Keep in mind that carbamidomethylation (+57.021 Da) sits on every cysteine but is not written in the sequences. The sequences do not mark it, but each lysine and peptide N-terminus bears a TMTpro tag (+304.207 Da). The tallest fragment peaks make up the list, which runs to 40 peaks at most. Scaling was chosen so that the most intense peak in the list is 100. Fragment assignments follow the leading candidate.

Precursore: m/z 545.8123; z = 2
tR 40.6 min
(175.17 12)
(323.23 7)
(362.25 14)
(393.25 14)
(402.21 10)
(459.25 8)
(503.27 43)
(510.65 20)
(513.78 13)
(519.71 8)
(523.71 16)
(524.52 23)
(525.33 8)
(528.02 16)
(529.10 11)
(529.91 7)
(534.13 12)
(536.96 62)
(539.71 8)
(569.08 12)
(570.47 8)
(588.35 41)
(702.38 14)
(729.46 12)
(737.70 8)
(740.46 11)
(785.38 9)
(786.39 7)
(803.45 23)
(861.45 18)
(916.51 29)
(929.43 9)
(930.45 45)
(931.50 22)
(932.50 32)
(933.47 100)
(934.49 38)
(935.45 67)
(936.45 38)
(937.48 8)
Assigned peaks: 175.17 (y1), 503.27 (y4), 729.46 (y6), 362.25 (b1), 459.25 (b2), 588.35 (b3), 702.38 (b4), 803.45 (b5), 916.51 (b6), 570.47 (b3-H2O), 785.38 (b5-H2O), 536.96 (parent-H2O++)
Putative IDs:
1) GPENTLR [99%]
Formula: C40[13C]7H80N12[15N]2O15 | Monoisotopic mass: 1089.6103 Da | Precursor mass error: -0.2 ppm | Cleavages seen: 6 of 6 | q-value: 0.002 | Protein: E3 ubiquitin-protein ligase MYCBP2 (MYCBP2, O75592) | Position in protein: 3857-3863

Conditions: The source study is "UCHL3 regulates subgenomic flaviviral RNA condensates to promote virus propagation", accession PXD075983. Taxonomy: Homo sapiens. Sample details: strain: HEK293; material: streptavidin pulldown of cell lysate; extract: biotinylated proteins (BASU proximity labelling, streptavidin enrichment); mixed conditions: ZIKV sfRNA-BoxB or control RNA motif, Zika virus or mock infection. The peptides come from proteins digested with trypsin. Setup: Q Exactive HF, CID. The fragment scans are low resolution (about ±0.5 m/z).